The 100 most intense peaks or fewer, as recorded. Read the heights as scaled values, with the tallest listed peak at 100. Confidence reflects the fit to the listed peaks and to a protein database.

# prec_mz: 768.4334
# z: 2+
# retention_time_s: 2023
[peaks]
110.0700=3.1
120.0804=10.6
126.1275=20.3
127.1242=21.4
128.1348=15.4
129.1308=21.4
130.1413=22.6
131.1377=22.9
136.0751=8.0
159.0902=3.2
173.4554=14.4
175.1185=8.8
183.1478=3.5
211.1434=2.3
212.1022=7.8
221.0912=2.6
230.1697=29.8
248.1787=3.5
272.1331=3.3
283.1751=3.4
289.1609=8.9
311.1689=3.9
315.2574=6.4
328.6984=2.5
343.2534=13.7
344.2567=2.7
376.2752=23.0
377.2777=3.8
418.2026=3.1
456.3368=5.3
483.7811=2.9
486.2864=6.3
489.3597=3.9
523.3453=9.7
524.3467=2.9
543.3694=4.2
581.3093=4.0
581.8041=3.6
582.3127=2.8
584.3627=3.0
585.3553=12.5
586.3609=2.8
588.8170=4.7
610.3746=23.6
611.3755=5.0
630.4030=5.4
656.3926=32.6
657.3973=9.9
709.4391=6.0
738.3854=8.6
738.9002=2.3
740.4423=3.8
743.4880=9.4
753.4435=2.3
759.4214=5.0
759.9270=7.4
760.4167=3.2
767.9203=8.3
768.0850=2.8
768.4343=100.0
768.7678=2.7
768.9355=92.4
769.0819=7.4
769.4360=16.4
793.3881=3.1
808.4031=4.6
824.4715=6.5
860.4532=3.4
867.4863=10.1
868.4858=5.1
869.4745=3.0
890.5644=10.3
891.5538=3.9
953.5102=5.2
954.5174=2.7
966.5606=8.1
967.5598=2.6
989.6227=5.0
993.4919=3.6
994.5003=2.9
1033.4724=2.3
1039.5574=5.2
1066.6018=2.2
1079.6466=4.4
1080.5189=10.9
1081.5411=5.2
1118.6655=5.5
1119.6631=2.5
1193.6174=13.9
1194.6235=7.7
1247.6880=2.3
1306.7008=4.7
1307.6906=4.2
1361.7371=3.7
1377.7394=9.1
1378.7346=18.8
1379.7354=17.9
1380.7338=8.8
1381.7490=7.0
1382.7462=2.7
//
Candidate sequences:
1. [TMT6plex]-LLSSLFVEENR: uncertain
2. [TMT6plex]-ILSSLFVEENR: uncertain
The I/L forms fit the peaks equally well.
Precursor neutral mass: 1534.852 Da
Explained peaks (best match):
768.4343,parent++
768.9355,parent++ iso1
230.1697,intact tag
131.1377,reporter ion
130.1413,reporter ion
127.1242,reporter ion
129.1308,reporter ion
126.1275,reporter ion
769.4360,parent++ iso2
128.1348,reporter ion
1193.6174,y10
343.2534,b1
1080.5189,y9
120.0804,imm F
890.5644,b6
743.4880,b5
289.1609,y2
175.1185,y1
1194.6235,y10 iso1
759.9270,parent-NH3++
315.2574,a1
1118.6655,b8
630.4030,b4
456.3368,b2
989.6227,b7
759.4214,parent-H2O++
543.3694,b3
1361.7371,b10
993.4919,y8
272.1331,y2-NH3
793.3881,y6
418.2026,y3
994.5003,y8 iso1
344.2567,b1 iso1
1119.6631,b8 iso1
1247.6880,b9

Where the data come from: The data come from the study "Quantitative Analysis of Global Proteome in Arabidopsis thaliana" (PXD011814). Organism(s): Arabidopsis thaliana. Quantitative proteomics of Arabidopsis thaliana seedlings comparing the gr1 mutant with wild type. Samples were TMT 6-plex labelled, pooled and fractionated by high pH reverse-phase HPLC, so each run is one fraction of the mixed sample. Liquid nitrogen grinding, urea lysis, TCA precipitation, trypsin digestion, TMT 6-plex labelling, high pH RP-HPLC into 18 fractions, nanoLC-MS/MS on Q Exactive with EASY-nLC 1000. The sample: material: seedling. Proteins were digested with trypsin. Spectra were recorded on Q Exactive using HCD fragmentation.